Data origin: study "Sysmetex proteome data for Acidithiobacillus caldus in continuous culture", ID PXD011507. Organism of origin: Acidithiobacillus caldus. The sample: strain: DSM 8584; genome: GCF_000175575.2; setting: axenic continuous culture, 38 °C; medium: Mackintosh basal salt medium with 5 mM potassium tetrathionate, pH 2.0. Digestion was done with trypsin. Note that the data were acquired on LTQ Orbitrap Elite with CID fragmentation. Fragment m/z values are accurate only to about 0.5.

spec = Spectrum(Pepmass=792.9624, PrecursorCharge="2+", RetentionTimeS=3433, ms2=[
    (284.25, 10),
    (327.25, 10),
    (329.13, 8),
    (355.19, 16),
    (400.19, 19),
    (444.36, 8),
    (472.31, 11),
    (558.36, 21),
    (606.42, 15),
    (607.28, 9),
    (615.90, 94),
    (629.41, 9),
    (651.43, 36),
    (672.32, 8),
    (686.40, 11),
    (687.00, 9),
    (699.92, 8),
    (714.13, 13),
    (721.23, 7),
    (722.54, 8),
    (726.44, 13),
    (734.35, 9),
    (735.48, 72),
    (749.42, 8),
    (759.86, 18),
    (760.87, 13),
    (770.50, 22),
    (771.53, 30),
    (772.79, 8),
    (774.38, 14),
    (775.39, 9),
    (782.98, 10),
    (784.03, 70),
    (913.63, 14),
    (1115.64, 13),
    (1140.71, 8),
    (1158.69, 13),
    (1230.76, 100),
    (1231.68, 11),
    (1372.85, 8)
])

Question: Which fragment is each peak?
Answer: [(472.31, "y4"), (686.40, "y6"), (913.63, "y8"), (1230.76, "y11"), (615.90, "y11^2"), (651.43, "y12^2"), (1372.85, "y13"), (687.00, "y13^2"), (284.25, "b3"), (355.19, "b4"), (672.32, "b7"), (735.48, "b14^2"), (1115.64, "y10-H2O"), (558.36, "y10-H2O^2"), (327.25, "a4"), (784.03, "prec-H2O^2"), (1231.68, "y11+i")]

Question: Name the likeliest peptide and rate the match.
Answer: LVAAPGYQVTLLSRP [99%]

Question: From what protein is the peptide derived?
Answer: Zinc finger/thioredoxin putative domain-containing protein (BAE27_11840, A0A1E7YWQ7), residues 197 to 211.

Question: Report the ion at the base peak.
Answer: That peak, m/z 1230.76, is y11: the last 11 residues (PGYQVTLLSRP), charge 1+.